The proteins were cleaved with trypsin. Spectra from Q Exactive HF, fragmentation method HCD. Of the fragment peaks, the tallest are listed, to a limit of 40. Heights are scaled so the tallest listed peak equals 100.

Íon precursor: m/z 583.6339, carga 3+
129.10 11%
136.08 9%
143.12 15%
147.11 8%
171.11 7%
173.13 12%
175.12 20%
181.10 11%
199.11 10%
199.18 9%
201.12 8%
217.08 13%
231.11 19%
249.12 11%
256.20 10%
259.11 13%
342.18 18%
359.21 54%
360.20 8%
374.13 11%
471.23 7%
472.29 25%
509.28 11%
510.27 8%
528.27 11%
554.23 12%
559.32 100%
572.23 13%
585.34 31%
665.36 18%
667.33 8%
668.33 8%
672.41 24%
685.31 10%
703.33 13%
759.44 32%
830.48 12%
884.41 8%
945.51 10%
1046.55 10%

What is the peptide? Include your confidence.
EFDPTITDASLSLPSR
Confidence: 0.99

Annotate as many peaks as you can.
- y1, 175.12
- y3, 359.21
- y4, 472.29
- y5, 559.32
- y6, 672.41
- y7, 759.44
- y8, 830.48
- y9, 945.51
- y10, 1046.55
- b6, 703.33
- y3-NH3, 342.18
- b2-H2O, 259.11
- a2, 249.12
- int PT-CO, 171.11
- int SL-CO, 173.13
- int PT-H2O, 181.10
- int PT, 199.11
- int SL, 201.12
- int TD, 217.08
- int PTITD, 528.27